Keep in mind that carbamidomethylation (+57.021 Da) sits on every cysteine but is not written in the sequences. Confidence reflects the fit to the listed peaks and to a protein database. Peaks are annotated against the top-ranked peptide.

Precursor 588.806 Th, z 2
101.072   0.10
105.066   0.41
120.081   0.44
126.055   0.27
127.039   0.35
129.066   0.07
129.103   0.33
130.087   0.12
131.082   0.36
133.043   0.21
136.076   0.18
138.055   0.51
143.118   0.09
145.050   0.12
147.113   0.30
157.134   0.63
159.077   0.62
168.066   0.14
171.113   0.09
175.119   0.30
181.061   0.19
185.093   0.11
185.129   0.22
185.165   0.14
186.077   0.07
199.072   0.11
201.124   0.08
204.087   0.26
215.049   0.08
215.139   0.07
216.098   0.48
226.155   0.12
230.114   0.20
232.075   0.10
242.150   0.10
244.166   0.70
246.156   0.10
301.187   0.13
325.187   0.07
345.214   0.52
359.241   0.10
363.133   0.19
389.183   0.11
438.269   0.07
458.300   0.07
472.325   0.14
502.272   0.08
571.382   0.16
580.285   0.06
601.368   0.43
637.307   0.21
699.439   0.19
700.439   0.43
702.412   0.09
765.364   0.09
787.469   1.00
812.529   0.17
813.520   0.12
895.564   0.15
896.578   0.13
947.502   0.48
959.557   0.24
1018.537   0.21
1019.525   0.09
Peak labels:
  131.08 a2
  133.04 imm(C(cam))
  159.08 b2
  175.12 y1
  230.11 b3
  246.16 y2
  301.19 y5²⁺
  359.24 y3
  472.33 y4
  601.37 y5
  700.44 y6
  787.47 y7
  947.50 y8
  1018.54 y9
Potential peptides:
- SAACSVELLAR (confidence 0.99)
Modifications: only the fixed ones
Theoretical neutral mass: 1175.5969 Da
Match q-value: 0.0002
Species: Trypanosoma brucei
Observed mass: 1175.597 Da
Stretches of unproven order: S1-A2

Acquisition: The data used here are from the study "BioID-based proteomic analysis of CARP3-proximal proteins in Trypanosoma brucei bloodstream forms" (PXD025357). Material from Trypanosoma brucei was analysed. Sample details: material: cells; time: bloodstream form. The sample was digested using trypsin. Tandem mass spectra were obtained on Q Exactive. Fragments with a clear isotope pattern were recalculated as singly charged ions.